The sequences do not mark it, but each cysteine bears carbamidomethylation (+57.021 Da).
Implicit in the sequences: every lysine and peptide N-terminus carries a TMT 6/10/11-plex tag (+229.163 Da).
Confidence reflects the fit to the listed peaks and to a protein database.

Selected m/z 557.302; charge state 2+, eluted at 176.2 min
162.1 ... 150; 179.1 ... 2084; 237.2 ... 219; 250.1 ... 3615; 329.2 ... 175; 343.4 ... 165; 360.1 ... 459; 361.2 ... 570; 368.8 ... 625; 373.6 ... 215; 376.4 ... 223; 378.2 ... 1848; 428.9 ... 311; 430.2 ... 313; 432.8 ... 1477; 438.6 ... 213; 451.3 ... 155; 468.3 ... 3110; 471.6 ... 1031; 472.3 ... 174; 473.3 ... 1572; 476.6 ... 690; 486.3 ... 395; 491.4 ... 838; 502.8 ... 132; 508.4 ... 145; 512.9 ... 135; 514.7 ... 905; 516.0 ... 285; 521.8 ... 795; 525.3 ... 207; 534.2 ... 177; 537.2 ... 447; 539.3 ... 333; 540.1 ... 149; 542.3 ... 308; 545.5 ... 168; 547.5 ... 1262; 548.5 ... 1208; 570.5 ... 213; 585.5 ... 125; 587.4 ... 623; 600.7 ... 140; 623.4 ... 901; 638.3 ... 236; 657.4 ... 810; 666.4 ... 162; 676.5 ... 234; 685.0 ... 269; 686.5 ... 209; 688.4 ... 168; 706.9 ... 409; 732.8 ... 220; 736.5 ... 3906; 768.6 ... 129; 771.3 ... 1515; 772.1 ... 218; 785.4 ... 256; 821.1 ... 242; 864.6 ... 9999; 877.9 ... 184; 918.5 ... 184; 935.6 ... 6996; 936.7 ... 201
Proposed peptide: VFFIQAC [0.99]
Theoretical neutral mass: 1112.5891 Da; From protein: Caspase-8 (CASP8, Q14790); Observed mass: 1112.589 Da; Order not shown by the fragments: none
Matched peaks:
864.6 b5
935.6 b6
736.5 b4
250.1 y2
179.1 y1
378.2 y3
623.4 b3
491.4 y4
361.2 y3-NH3
360.1 y3-H2O
785.4 y6
638.3 y5
936.7 b6 M+1

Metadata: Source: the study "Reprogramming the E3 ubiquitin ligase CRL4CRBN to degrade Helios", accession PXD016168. The origin of the sample is Homo sapiens. Recorded for this sample: run type: fraction series; strain: Jurkat; material: cells; health: T-cell acute lymphoblastic leukemia cell line; time: 4 hours; tmt channels: vehicle (DMSO) x3, ALV1 1 µM, ALV2 1 µM; fraction: 7. Digestion was done with trypsin. Mass spectrometer Orbitrap Fusion Lumos, fragmentation CID. Expect fragment mass errors of up to 0.5 m/z.